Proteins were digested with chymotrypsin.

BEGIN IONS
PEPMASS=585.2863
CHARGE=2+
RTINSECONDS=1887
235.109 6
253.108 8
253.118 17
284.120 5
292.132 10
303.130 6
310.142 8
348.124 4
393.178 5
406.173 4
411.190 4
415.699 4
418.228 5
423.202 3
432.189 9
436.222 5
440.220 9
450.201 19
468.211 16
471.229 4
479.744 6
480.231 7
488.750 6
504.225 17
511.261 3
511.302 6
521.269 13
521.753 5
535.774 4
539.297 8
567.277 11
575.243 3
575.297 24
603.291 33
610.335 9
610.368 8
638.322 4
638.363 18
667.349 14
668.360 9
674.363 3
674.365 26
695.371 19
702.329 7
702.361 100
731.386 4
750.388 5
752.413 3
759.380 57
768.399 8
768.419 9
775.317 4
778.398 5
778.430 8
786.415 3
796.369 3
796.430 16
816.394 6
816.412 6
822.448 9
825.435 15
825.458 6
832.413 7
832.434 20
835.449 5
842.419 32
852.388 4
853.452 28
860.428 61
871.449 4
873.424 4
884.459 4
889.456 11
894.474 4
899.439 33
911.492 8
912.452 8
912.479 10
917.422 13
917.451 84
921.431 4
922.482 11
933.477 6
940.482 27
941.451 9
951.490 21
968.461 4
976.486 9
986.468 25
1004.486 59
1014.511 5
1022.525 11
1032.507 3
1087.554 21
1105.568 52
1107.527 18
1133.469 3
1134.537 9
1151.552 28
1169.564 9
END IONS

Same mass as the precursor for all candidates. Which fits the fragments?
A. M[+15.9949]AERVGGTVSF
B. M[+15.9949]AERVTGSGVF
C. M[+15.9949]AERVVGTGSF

Option: C; peptide: M[+15.9949]AERVVGTGSF.

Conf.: near certain, 99%
Assignments:
- y2, 253.118
- y3, 310.142
- y4, 411.190
- y5, 468.211
- y6, 567.277
- y8, 822.448
- y9, 951.490
- y10, 1022.525
- b3, 348.124
- b4, 504.225
- b5, 603.291
- b6, 702.361
- b7, 759.380
- b8, 860.428
- b9, 917.451
- b10, 1004.486
- y2-18, 235.109
- y3-18, 292.132
- y4-18, 393.178
- y5-18, 450.201
- y9-18, 933.477
- b5-64, 539.297
- b6-64, 638.363
- b8-64, 796.430
- b8-18, 842.419
- b9-64, 853.452
- b9-18, 899.439
- b10-64, 940.482
- b10-18, 986.468
- a5, 575.297
- a6, 674.365
- a7, 731.386
- a8, 832.434
- a9, 889.456
- a10, 976.486
- precursor, 1169.564
- int(GTGS), 303.130